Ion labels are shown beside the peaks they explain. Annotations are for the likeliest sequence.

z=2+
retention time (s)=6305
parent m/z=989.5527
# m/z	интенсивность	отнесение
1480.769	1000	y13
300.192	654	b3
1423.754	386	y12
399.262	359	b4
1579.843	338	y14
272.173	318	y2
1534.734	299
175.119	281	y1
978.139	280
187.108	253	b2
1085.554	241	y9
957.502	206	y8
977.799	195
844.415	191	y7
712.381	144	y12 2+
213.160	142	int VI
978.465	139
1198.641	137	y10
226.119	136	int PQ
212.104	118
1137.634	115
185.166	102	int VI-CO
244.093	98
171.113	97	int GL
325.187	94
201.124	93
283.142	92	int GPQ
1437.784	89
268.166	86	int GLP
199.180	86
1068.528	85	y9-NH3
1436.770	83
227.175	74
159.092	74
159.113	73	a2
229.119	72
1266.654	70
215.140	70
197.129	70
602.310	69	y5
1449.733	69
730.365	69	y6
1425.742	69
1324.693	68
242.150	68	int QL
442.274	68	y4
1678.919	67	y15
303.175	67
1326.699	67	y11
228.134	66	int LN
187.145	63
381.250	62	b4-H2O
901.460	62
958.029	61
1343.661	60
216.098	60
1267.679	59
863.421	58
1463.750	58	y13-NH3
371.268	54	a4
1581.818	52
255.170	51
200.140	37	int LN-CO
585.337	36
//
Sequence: SVIVVGPQLQLNQC[+57.0215]GLPR, secure, 99%
Mods: carbamidomethylation on C14; Molecular formula: C86H148N26O25S; Precursor mass error: +4.0 ppm; Cleavages seen: 15 of 17; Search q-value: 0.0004; Order not shown by the fragments: S1-V2, G15-L16

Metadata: The digestion used trypsin. Data acquired on Q Exactive.